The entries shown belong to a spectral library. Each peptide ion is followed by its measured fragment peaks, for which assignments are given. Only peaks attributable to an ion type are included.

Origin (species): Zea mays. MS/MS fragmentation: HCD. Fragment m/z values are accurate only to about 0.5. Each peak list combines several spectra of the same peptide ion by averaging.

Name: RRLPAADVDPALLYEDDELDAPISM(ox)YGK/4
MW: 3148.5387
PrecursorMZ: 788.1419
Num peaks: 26
367.20 11 y3
390.89 21 b7^2+
406.40 25 y7^2+
497.77 66 b9^2+
523.35 11 b4
601.37 24 y5
602.51 11 y5 isotope
638.58 77 b12^2+
695.18 100 b13^2+
776.70 30 b14^2+
780.52 14 b7
811.51 54 y7
812.48 21 y7 isotope
841.18 28 b15^2+
882.53 22 y8
883.53 15 y8 isotope
898.75 24 b16^2+
956.30 40 b17^2+
977.59 13 b9-NH3
994.60 41 b9 or y17^2+
997.53 33 y9
998.51 17 y9 isotope
1020.81 68 b18^2+
1110.64 12 y10
1134.89 35 b20^2+
1170.35 13 b21^2+
Confidence: near certain